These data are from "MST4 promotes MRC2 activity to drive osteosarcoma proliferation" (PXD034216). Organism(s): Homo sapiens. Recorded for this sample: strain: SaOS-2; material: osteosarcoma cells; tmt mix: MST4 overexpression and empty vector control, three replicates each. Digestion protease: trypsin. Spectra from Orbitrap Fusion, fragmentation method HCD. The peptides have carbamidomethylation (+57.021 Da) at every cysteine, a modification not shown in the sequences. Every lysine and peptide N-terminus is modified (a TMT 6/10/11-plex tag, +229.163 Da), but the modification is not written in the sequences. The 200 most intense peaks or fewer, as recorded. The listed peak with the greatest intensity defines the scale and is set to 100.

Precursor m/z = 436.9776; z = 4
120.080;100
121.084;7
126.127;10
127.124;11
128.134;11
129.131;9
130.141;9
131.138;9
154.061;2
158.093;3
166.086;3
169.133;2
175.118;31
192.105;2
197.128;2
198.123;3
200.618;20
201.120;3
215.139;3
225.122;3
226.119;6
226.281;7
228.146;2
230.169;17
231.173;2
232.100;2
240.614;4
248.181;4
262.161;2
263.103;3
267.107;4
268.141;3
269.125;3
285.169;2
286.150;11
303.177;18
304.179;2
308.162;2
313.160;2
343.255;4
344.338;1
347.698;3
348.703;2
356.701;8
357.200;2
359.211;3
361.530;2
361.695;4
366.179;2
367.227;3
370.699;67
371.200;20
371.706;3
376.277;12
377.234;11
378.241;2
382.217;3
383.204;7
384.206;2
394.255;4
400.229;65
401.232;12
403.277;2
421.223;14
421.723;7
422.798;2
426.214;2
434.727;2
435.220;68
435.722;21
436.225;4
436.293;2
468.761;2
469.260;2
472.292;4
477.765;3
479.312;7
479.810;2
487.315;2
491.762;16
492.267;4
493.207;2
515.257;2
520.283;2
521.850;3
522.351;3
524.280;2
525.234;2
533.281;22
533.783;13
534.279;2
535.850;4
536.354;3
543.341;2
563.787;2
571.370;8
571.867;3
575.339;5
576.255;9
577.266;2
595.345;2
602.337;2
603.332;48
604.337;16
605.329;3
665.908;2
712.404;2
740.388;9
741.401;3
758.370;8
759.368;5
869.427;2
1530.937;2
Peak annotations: y1 +R = 175.118, y2 +Q = 303.177, y3 +P = 400.229, y3^2+ = 200.618, y4 +D = 515.257, b1 +F = 377.234, b3 +PE = 603.332, b4 +H = 740.388, b4^2+ = 370.699, b5 +E = 869.427, b5^2+ = 435.220, b6^2+ +L = 491.762, y1-NH3 = 158.093, y2-NH3 = 286.150, y3-H2O = 382.217, y3-NH3 = 383.204, y3-NH3^2+ = 192.105, b4-H2O^2+ = 361.695, b5-H2O^2+ = 426.214, b7-H2O^2+ = 533.281, a3 = 575.339, LT-H2O internal = 197.128, PQ-CO internal = 198.123, LT internal = 215.139, PQ internal = 226.119, FD internal = 263.103, EH internal = 267.107, immonium F = 120.080, intact tag = 230.169, reporter ion = 126.127, reporter ion = 127.124, reporter ion = 128.134, reporter ion = 129.131, reporter ion = 130.141, reporter ion = 131.138, immonium F 13C = 121.084, y3^2+ 13C = 201.120, intact tag 13C = 231.173, y2 13C = 304.179, b4^2+ 13C = 371.200, b1 13C = 378.241, y3-NH3 13C = 384.206, y3 13C = 401.232, b5^2+ 13C = 435.722, b5^2+ 13C2 = 436.225, b6^2+ 13C = 492.267, b7-H2O^2+ 13C = 533.783, b3 13C = 604.337
Best candidate: FPEHELTFDPQR
ID confidence: 99%
Modified residues: only the fixed ones
Chemical formula: C77[13C]4H118N19[15N]O23
Calculated monoisotopic mass: 1743.8783 Da
Precursor mass error: +1.7 ppm
Share of listed intensity explained: 77%
Protein match: Hypoxia up-regulated protein 1 (HYOU1, Q9Y4L1)
Residues: 120-131
Protein's organism: Homo sapiens
Residues the ladder does not order: P2-E3, T7-F8